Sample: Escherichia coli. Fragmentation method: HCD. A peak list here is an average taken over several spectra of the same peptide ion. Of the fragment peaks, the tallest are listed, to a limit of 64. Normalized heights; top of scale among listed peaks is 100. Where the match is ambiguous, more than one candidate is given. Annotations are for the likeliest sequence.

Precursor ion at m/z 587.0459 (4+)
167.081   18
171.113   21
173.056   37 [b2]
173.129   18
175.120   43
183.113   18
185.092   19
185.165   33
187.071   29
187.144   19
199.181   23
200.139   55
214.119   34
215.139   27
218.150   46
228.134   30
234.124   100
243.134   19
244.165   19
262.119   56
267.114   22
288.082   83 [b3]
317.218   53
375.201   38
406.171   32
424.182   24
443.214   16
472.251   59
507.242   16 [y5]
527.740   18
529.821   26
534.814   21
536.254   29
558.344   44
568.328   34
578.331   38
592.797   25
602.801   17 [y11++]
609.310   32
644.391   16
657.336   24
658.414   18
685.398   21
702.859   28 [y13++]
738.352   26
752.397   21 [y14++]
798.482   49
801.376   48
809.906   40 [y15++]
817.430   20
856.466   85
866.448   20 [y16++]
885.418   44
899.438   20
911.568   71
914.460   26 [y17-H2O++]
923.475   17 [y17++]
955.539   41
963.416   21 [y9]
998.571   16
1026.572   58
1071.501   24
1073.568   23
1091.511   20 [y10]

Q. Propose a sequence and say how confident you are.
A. DGDIVNIDVTVIKDGFHGDTSK - 0.99